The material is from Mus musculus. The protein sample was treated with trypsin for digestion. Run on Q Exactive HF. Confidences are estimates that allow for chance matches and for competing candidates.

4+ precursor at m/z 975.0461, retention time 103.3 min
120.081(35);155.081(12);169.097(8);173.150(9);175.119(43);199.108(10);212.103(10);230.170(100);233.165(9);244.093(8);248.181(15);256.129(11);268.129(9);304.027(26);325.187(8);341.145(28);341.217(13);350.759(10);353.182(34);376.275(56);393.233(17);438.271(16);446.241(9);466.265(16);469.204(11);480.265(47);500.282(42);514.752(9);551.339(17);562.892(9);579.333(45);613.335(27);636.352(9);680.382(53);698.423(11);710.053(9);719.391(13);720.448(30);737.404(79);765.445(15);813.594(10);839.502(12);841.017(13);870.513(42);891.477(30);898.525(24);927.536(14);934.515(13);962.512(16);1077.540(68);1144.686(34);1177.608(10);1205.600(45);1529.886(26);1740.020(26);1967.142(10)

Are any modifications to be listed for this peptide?
Yes. On the peptide: a TMT 6/10/11-plex tag on the N-terminus and a TMT 6/10/11-plex tag on K29.

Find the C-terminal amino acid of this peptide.
Arginine, R.

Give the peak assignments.
175.12: y1; 500.28: y4; 1144.69: y8; 1529.89: y12; 765.45: y12(2+); 1740.02: y14; 870.51: y14(2+); 927.54: y15(2+); 1967.14: y16; 393.23: b1; 480.27: b2; 579.33: b3; 680.38: b4; 737.40: b5; 891.48: b7; 962.51: b8; 1077.54: b9; 1205.60: b10; 719.39: b5-H2O; 551.34: a3; 934.52: a8; 1177.61: a10; 155.08: internal GP; 199.11: internal PT; 212.10: internal NP; 244.09: internal DQ; 256.13: internal TGP; 325.19: internal INP; 341.15: internal DQP; 341.22: internal IIN; 353.18: internal PPTG; 438.27: internal IINP; 466.27: internal PPTGI; 469.20: internal PGADQ; 613.34: internal PPTGIF; 120.08: F immonium; 230.17: whole tag

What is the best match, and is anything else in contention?
1. (tmt)-YSVTGPGADQPPTGIFIINPISGQLSVTK(tmt)PLDR: confident